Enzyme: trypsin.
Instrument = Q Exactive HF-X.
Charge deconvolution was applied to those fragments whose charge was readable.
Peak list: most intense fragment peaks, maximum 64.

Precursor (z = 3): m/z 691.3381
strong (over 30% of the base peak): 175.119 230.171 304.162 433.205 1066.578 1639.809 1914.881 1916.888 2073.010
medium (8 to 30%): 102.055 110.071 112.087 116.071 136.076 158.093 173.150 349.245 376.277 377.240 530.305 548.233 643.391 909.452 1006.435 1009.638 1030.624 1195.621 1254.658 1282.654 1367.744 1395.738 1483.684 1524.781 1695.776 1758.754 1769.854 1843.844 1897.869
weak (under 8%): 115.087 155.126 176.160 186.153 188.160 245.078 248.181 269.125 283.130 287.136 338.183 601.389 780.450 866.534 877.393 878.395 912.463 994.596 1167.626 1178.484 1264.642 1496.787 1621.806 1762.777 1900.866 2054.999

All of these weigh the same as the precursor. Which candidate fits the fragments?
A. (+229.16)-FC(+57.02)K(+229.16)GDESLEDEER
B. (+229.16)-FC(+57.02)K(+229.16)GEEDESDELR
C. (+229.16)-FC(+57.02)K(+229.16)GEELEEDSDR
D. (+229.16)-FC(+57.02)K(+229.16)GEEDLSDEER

A.

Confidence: 0.99
Assigned peaks: immonium E (102.055), immonium R-NH3 (112.087), y(1)-NH3 (158.093), y(1) (175.119), intact tag (230.171), DE internal (245.078), y(2)-NH3 (287.136), y(2) (304.162), a(1) (349.245), b(1) (377.240), y(3) (433.205), y(4) (548.233), a(3) (866.534), y(7) (877.393), y(8) (1006.435), b(5) (1066.578), a(6) (1167.626), y(10) (1178.484), b(6) (1195.621), a(7) (1254.658), b(7)-H2O (1264.642), b(7) (1282.654), a(8) (1367.744), b(8) (1395.738), a(9) (1496.787), b(9) (1524.781), b(10)-H2O (1621.806), b(10) (1639.809), y(12) (1695.776)